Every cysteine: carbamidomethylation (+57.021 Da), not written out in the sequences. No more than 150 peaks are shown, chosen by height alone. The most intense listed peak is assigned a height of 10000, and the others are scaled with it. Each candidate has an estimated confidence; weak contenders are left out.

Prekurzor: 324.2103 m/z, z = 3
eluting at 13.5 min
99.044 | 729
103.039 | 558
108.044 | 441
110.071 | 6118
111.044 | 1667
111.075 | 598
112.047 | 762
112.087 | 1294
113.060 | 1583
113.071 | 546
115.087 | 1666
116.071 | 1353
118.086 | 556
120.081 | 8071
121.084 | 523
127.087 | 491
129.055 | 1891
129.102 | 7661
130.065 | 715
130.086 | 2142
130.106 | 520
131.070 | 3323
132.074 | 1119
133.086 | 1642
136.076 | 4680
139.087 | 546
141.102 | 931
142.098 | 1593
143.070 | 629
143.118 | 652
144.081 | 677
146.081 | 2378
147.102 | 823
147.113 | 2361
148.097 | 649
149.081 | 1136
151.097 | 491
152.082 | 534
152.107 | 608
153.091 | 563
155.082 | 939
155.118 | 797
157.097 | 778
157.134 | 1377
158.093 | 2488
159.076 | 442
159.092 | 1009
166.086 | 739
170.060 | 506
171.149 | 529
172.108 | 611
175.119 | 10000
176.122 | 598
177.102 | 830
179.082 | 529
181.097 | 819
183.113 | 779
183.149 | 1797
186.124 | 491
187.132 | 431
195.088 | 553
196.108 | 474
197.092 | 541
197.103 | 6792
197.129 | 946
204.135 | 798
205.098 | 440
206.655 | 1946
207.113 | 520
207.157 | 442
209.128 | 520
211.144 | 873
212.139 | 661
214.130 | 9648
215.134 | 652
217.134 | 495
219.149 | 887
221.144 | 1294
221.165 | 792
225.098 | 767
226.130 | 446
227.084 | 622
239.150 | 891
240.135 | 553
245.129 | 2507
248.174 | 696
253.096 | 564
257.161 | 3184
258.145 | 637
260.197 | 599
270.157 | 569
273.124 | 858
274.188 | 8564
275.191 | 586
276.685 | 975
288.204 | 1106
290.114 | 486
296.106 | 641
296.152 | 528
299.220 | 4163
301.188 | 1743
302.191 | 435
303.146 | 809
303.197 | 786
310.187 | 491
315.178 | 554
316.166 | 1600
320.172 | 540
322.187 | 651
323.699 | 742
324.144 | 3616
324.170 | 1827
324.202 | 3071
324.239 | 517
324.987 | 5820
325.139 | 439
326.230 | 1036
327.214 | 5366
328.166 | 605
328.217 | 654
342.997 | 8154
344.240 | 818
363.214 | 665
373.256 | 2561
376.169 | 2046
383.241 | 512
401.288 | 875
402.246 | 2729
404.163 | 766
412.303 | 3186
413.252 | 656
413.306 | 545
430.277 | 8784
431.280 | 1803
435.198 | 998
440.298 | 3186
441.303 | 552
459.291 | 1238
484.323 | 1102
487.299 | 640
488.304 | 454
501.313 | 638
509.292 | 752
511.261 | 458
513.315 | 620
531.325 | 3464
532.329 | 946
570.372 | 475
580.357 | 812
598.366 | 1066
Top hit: GRILTGVVR
Confidence in the match: 99%
Close rivals: none found
PTMs: none
Monoisotopic mass: 969.6083 Da
Precursor error: +0.7 ppm
Measured neutral mass: 969.609 Da
Residues the ladder does not order: G1-R2
Annotated peaks:
mz,ion
112.087,immonium R-NH3
158.093,y1-NH3
175.119,y1
176.122,y1 isotope
187.132,y3++
197.103,b2-NH3
212.139,b4-NH3++
214.130,b2
215.134,b2 isotope
240.135,int(TGV-H2O)
257.161,y2-NH3
258.145,int(TGV)
274.188,y2
275.191,y2 isotope
299.220,a3
310.187,b3-NH3
327.214,b3
328.217,b3 isotope
373.256,y3
412.303,a4
413.252,y4-NH3
413.306,a4 isotope
430.277,y4
431.280,y4 isotope
440.298,b4
441.303,b4 isotope
484.323,int(RILT)
513.315,y5-H2O
531.325,y5
532.329,y5 isotope
570.372,a6
580.357,b6-H2O
598.366,b6

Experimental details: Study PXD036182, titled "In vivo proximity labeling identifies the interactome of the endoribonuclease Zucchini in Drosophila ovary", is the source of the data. The biological material was derived from Drosophila melanogaster. The proteins had been digested by trypsin. MS instrument: Orbitrap Eclipse | fragmentation: HCD.